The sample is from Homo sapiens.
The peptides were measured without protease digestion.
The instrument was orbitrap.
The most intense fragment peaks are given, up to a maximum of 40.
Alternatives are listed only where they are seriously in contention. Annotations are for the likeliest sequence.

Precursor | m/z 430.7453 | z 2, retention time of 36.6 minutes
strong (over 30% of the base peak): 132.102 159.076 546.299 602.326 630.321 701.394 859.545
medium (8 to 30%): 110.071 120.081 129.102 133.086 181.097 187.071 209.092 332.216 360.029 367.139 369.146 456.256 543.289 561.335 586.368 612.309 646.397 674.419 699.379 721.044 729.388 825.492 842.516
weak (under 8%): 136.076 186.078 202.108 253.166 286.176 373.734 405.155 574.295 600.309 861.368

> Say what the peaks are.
{"a7": 701.39, "b6": 630.32, "y1": 132.10, "a6": 602.33, "a2": 159.08, "y6": 674.42, "b7": 729.39, "b6-H2O": 612.31, "b2": 187.07, "y5": 561.34, "b5": 543.29, "b4": 456.26}

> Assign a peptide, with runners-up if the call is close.
1) DAIRSSVI (prob. 0.99)

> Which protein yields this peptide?
Protein PRRC2B (PRRC2B, Q5JSZ5), residues 33 to 40.